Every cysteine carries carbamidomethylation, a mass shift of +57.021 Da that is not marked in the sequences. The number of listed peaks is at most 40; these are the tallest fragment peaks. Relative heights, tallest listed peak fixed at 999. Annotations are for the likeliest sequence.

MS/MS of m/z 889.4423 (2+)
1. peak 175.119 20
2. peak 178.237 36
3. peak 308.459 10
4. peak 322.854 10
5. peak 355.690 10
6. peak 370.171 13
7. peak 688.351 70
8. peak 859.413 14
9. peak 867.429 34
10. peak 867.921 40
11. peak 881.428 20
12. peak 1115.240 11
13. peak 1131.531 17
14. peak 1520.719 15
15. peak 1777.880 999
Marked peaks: 175.12 = y1, 688.35 = y6, 1131.53 = y9, 1520.72 = y12, 370.17 = b3-NH3, 1777.88 = p
Best candidate: TREFLWQEGHTAFR, probability 0.90
Modified residues: none
Chemical formula: C81H116N24O22
Mass error: +0.3 ppm
Explained intensity: 86%
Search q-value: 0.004
Residues the ladder does not order: T1-R2, E3-L5, W6-E8, G9-F13

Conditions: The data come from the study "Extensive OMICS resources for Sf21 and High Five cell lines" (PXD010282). Organisms in this study: Spodoptera frugiperda and Trichoplusia ni. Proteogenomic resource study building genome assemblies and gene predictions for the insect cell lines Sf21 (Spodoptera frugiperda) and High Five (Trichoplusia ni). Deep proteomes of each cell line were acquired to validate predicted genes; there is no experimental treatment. The sample: strain: High Five; material: cells; extract: tryptic peptides, high pH reversed-phase prefractionated; method: MaxQuant Andromeda peak list, HCD FTMS. The peptides come from proteins digested with trypsin. Note that fragments of known charge are reported as if singly charged.